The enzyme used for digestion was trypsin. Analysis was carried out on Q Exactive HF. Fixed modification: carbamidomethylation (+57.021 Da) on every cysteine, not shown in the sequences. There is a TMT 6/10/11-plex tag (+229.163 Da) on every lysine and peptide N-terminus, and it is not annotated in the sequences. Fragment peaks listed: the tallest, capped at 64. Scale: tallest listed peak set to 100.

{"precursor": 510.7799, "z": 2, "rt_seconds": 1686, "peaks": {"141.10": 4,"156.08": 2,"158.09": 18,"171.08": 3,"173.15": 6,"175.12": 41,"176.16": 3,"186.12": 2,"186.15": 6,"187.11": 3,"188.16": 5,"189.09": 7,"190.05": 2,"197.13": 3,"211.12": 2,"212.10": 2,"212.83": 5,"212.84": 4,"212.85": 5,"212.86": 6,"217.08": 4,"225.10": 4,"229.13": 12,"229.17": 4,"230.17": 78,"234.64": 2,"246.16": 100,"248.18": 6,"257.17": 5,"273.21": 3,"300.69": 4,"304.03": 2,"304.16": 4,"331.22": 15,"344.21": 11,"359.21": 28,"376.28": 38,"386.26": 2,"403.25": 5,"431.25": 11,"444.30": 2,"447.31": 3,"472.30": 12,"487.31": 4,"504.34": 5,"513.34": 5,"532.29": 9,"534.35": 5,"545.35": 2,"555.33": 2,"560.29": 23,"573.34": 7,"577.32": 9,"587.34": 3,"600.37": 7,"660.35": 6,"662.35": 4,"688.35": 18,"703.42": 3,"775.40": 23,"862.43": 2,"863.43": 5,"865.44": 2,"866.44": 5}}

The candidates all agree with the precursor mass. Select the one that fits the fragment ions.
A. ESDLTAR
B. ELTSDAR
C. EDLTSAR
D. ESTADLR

Answer: B
Matched fragment ions of the b and y series: 5 for A, 7 for B, 5 for C and 3 for D.

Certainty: 95%
Fragment annotation:
ion	m/z
y1-NH3	158.09
int. TS-H2O	171.08
y1	175.12
int. TS	189.09
y2-NH3	229.13
intact tag	230.17
y2	246.16
a1	331.22
b1	359.21
a2	444.30
b2	472.30
a3	545.35
b3-H2O	555.33
b3	573.34
y6	662.35
b5	775.40